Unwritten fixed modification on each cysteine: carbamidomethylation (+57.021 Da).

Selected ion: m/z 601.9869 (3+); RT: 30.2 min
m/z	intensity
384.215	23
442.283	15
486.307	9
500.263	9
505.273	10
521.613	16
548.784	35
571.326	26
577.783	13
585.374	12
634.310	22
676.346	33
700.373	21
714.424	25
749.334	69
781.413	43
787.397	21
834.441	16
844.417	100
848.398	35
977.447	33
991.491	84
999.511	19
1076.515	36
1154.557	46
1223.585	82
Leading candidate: EIPLKFVEVDEEQTK
ID confidence: almost certain, 99%
Not ruled out: -
Modified residues: none
Elemental formula: C81H130N18O28
Theoretical neutral mass: 1802.9302 Da
Explained intensity: 45%
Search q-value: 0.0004
Identified fragments: 634.310: y5+ | 749.334: y6+ | 848.398: y7+ | 977.447: y8+ | 1076.515: y9+ | 1223.585: y10+ | 676.346: y11++ | 781.413: y13++ | 486.307: int PLKF | 714.424: int PLKFVE

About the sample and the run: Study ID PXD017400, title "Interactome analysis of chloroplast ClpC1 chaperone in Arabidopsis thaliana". The sample was sourced from Arabidopsis thaliana. The sample: material: rosette leaf, StrepTactin affinity eluate. Proteins were cut into peptides with trypsin. Note that the instrument was Q Exactive.